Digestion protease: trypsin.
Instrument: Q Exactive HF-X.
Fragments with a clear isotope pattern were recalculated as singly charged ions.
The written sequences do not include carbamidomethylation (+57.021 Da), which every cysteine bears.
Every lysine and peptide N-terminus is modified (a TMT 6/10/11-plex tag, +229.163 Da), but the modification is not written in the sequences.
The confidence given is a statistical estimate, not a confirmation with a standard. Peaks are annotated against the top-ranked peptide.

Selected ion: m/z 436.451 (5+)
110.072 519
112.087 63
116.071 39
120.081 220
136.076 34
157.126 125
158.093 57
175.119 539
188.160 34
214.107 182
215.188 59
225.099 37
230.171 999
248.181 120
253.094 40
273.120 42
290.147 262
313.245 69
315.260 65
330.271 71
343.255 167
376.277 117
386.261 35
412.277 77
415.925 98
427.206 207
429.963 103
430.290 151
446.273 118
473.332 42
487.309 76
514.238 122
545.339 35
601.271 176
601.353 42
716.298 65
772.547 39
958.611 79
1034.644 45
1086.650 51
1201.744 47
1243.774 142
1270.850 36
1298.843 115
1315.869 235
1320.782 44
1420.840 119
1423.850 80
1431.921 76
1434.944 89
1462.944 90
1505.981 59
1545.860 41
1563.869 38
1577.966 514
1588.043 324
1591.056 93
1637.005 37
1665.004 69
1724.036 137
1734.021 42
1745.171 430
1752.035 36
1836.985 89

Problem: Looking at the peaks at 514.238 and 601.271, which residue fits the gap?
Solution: Taking the difference yields 87.033, in agreement with serine (S), residue mass 87.032.

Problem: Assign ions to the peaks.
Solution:
110.072,immonium H
112.087,immonium R-NH3
120.081,immonium F
158.093,y1-NH3
175.119,y1
214.107,y3²⁺
225.099,internal SH
230.171,intact tag
253.094,internal HD
273.120,y2-NH3
290.147,y2
315.260,a1
343.255,b1
412.277,b2-H2O
427.206,y3
430.290,b2
514.238,y4
601.271,y5
601.353,b4
716.298,y6
772.547,internal GKK
958.611,b5
1298.843,b6-NH3
1315.869,b6
1434.944,a7
1462.944,b7
1577.966,b8
1637.005,a9
1665.004,b9
1724.036,a10
1734.021,b10-H2O
1752.035,b10

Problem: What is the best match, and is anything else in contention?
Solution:
#1 LSNGKKFDSSHDR - 99%

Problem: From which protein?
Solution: Peptidyl-prolyl cis-trans isomerase FKBP5 (FKBP5, Q13451), residues 61 to 73.

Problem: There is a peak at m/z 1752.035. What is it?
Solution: m/z 1752.035 = b10; the first 10 residues (LSNGKKFDSS), charge 1+.

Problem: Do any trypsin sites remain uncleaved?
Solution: The count is 2, after K5 and K6.